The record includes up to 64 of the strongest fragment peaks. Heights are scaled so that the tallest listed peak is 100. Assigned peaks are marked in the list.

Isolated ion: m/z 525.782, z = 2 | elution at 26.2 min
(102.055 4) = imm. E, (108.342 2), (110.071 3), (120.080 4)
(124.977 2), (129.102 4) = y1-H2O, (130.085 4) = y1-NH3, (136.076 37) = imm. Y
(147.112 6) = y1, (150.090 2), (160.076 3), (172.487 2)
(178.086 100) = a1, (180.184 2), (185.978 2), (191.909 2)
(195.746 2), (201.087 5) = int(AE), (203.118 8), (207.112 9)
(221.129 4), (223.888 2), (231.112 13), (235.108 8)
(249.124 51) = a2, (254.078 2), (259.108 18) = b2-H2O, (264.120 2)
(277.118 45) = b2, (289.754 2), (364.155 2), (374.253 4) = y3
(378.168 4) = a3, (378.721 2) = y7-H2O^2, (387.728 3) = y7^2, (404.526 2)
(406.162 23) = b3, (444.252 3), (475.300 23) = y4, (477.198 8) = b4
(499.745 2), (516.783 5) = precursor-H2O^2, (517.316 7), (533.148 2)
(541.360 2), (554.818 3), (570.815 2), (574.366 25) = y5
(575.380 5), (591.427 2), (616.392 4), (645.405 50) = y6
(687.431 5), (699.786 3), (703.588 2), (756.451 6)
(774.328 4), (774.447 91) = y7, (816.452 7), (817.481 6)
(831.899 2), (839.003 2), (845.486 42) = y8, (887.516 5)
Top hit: (+42.01)-YAEAVTRAK
Chance of being right: 99%
Modifications: acetylation on the N-terminus; Elemental formula: C46H75N13O15; Monoisotopic mass: 1049.5506 Da; Matched intensity: 79%; Cleavages seen: 7 of 8; Observed mass: 1049.549 Da; Stretches of unproven order: R7-A8

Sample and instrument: Sample source (organism): Homo sapiens. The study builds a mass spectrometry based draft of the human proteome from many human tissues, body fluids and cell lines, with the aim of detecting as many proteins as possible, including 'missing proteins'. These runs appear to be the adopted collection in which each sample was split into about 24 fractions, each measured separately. Digestion of the proteins employed trypsin. Fragmentation mode: HCD.